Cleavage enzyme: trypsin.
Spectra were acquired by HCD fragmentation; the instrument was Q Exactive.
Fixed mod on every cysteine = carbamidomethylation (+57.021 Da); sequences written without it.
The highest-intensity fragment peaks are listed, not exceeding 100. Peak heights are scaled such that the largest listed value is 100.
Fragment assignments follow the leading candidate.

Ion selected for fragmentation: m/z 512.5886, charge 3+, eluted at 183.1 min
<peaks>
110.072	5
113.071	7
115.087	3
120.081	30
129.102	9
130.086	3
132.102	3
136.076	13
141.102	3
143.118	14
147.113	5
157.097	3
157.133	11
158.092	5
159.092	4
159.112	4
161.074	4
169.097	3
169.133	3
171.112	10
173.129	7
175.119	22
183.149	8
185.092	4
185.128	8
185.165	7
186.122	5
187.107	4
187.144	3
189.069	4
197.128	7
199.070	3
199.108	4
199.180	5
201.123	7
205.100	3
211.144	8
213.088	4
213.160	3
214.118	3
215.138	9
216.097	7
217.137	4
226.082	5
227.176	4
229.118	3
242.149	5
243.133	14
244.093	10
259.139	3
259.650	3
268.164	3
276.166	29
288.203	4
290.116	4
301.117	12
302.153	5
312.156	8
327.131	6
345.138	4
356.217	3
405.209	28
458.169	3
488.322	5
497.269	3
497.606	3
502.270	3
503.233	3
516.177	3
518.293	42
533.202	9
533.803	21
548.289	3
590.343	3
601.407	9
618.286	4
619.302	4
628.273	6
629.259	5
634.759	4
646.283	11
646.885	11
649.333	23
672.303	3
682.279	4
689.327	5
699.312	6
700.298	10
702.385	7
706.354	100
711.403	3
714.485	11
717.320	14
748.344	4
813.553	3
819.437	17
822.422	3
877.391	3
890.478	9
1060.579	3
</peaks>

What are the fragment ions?
internal GI-CO at 143.118; internal IA-CO at 157.133; y1-NH3 at 158.092; internal MG-CO at 161.074; internal GI at 171.112; y1 at 175.119; internal IA at 185.128; internal MG at 189.069; internal IE-CO at 215.138; a2 at 216.097; b2-H2O at 226.082; internal GIA at 242.149; internal IE at 243.133; b2 at 244.093; y2-NH3 at 259.139; y4²⁺ at 259.650; y2 at 276.166; internal TMG at 290.116; internal MGI at 302.153; b3-H2O at 327.131; b3 at 345.138; y3 at 405.209; b4-H2O at 458.169; b5-NH3 at 516.177; y4 at 518.293; b5 at 533.202; a6 at 618.286; b6-H2O at 628.273; b6-NH3 at 629.259; b6 at 646.283; y5 at 649.333; y6-NH3 at 689.327; b7-H2O at 699.312; b7-NH3 at 700.298; y6 at 706.354; b7 at 717.320; y7 at 819.437; y8 at 890.478; y10 at 1060.579

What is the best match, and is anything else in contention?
{"NETMGIALGMIETR": "firm, 99%"}